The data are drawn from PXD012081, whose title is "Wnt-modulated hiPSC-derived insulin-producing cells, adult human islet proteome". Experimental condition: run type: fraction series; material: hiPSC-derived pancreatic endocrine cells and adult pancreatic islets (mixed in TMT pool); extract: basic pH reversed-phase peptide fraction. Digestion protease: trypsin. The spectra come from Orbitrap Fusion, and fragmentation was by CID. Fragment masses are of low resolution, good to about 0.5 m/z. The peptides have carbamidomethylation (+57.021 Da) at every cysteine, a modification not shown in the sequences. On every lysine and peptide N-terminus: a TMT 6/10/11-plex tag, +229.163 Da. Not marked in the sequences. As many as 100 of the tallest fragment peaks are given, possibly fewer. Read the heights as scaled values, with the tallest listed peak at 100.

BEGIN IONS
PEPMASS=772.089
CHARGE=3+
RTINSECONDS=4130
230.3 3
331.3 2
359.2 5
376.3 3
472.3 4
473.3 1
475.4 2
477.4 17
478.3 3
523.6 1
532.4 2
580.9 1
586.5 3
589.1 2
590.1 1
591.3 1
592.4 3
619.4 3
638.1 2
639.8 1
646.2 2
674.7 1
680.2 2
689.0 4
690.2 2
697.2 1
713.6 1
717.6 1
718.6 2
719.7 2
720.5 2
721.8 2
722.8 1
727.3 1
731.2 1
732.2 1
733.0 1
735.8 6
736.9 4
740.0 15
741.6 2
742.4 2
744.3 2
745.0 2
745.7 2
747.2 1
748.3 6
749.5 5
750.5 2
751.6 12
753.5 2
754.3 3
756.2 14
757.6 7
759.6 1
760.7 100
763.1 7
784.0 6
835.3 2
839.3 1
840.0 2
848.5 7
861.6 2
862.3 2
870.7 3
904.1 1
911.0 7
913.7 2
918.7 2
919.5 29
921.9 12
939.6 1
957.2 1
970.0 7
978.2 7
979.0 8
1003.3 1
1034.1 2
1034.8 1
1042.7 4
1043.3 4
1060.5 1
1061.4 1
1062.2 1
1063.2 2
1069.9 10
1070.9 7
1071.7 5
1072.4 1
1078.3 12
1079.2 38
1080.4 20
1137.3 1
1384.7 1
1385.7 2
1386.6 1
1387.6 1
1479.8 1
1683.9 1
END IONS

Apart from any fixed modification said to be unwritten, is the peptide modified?
Negative.

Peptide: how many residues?
Its length is 14 residues.

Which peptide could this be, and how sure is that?
1. ELFESSTNNNKDTK | secure, 99%

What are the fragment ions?
m/z 331.3: a1
m/z 376.3: y1
m/z 472.3: b2
m/z 473.3: b2 M+1
m/z 477.4: y2
m/z 478.3: y2 M+1
m/z 532.4: y5++
m/z 592.4: y3
m/z 619.4: b3
m/z 720.5: a4
m/z 740.0: y9++
m/z 748.3: b4
m/z 784.0: y10++
m/z 848.5: y11++
m/z 919.5: b12++
m/z 921.9: y12++

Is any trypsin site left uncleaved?
1, namely after K11.

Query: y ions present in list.
y1, y2, y3, y5, y9, y10, y11 and y12.